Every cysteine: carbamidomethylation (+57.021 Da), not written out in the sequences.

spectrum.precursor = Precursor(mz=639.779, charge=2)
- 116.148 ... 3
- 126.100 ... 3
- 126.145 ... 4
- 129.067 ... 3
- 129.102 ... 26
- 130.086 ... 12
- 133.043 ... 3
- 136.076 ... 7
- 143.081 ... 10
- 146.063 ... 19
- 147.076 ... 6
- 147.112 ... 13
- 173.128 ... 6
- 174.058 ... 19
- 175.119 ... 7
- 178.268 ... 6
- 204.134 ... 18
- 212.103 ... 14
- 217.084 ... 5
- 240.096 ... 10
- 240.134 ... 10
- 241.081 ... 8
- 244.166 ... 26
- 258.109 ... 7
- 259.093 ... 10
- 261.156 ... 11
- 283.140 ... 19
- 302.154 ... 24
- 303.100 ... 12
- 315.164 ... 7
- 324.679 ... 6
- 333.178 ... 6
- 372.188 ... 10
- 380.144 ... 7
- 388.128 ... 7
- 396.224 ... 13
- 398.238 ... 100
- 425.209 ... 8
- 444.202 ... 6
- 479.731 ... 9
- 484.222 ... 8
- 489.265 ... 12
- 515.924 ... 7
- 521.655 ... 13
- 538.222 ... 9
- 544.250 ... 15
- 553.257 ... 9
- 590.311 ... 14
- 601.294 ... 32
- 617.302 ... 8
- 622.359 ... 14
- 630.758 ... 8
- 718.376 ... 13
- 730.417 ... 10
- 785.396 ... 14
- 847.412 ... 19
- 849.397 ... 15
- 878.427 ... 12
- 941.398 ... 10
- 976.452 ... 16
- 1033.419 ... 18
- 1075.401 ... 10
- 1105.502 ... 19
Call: [+42.0106]-MEEEQKEEGK
How sure: 99%
Modifications: acetylation on the N-terminus
Molecular formula: C51H83N13O23S
Theoretical neutral mass: 1277.5445 Da
Share of listed intensity explained: 33%
Bonds covered: 8 of 9
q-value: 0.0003
Neutral mass: 1277.543 Da
Annotation:
147.112,y1
204.134,y2
333.178,y3
590.311,y5
718.376,y6
847.412,y7
976.452,y8
1105.502,y9
553.257,y9^2+
174.058,b1
303.100,b2
538.222,b8^2+
129.102,y1-H2O
130.086,y1-NH3
315.164,y3-H2O
444.202,y4-H2O
479.731,y8-H2O^2+
544.250,y9-H2O^2+
146.063,a1

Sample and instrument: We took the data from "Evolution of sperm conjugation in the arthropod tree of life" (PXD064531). The sample: organism: Cuerna striata; material: spermatostyles (pooled from several males); extract: SDS-PAGE gel slice, in-gel tryptic digest; fraction: gel slice 3. The proteins underwent trypsin digestion. For these measurements the instrument was Orbitrap Fusion Lumos.